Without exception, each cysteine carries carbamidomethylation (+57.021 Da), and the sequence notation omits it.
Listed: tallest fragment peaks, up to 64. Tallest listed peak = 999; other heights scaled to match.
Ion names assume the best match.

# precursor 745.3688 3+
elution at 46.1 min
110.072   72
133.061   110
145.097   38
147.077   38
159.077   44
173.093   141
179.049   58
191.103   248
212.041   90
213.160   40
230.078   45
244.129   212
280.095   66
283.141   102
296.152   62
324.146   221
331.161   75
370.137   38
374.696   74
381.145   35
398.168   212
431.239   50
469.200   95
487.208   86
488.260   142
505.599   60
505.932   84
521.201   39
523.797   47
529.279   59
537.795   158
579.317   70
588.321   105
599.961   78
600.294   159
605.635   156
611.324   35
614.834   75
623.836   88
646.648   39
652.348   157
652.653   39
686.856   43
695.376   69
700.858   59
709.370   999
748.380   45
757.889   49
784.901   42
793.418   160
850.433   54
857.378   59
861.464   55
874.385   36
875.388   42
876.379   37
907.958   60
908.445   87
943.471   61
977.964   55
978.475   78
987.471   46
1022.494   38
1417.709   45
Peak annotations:
191.103 y2+
611.324 b7+
748.380 b8+
374.696 b8++
861.464 b9+
431.239 b9++
488.260 b10++
537.795 b11++
588.321 b12++
623.836 b13++
652.348 b14++
1417.709 b15+
709.370 b15++
757.889 b16++
793.418 b17++
850.433 b18++
907.958 b19++
943.471 b20++
1022.494 b22++
173.093 y2-H2O+
244.129 y3-H2O+
331.161 y4-H2O+
987.471 y22-NH3++
529.279 b11-NH3++
579.317 b12-H2O++
614.834 b13-H2O++
700.858 b15-NH3++
784.901 b17-NH3++
977.964 b21-H2O++
978.475 b21-NH3++
159.077 int. AS
230.078 int. ND
283.141 int. NPA
398.168 int. PAND
110.072 imm H
Proposed peptide: SRPAAGAHINVTAGNPANDASATA
Confidence in the match: 99%
Runners-up: none close
Calculated mass: 2233.0836 Da
Backbone bonds with an ion: 15 of 23
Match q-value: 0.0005
Neutral mass: 2233.085 Da
Cleavage: one end was not made by the enzyme
Order not shown by the fragments: S1-A7, S21-A22, T23-A24

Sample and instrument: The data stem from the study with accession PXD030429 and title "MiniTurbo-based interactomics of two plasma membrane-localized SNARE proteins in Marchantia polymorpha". The sample originates from Marchantia polymorpha. Protease: trypsin. Acquired on Q Exactive with HCD.